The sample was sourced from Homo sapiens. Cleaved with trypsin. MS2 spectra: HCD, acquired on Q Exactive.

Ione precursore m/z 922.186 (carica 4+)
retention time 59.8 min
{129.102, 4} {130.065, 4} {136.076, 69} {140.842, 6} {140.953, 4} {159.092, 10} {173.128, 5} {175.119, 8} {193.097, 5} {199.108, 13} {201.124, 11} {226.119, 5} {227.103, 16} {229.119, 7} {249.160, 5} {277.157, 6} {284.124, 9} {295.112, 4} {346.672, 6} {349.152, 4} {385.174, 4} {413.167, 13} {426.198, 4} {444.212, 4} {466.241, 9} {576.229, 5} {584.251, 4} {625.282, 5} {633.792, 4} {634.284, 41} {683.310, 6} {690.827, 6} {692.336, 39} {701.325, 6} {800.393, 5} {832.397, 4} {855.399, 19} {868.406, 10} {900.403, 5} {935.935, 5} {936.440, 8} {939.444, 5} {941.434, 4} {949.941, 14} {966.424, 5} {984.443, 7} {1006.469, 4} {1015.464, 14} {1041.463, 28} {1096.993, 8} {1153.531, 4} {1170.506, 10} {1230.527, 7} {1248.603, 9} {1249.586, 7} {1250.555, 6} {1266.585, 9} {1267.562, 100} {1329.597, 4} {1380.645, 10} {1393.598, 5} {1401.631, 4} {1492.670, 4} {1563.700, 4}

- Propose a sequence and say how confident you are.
  VEGGTWAVYERPN(+0.98)FAGYMYILPQ(+0.98)GEYPEYQR, 85%

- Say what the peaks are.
  1267.562,y10
136.076,imm Y
634.284,y10 2+
692.336,y5
1041.463,y8
855.399,y6
227.103,PQ(+0.98) internal
1015.464,b18 2+
949.941,b17 2+
199.108,PQ(+0.98)-CO internal
413.167,PQ(+0.98)GE internal
201.124,a2
1170.506,y9
159.092,imm W
868.406,b16 2+
1380.645,y11
1248.603,b11
284.124,PQ(+0.98)G internal
466.241,y3
175.119,y1
1096.993,b19 2+
229.119,b2
1249.586,b22-H2O 2+
984.443,y7
277.157,YI internal
690.827,y11 2+
346.672,y5 2+
683.310,b7-H2O
701.325,b7
800.393,b8
625.282,y10-H2O 2+
966.424,y7-H2O
576.229,PQ(+0.98)GEY internal
249.160,YI-CO internal
1153.531,b20 2+
426.198,b5-H2O
295.112,YM internal
444.212,b5
941.434,b17-NH3 2+

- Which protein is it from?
  Gamma-crystallin S (CRYGS, P22914), residues 42 to 72.

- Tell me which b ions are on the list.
  b2, b5, b7, b8, b11, b16, b17, b18, b19 and b20.

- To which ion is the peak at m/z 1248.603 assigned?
  The ion at m/z 1248.603 is b11, corresponding to the first 11 residues (VEGGTWAVYER), charge 1+.

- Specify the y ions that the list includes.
  y1, y3, y5, y6, y7, y8, y9, y10 and y11.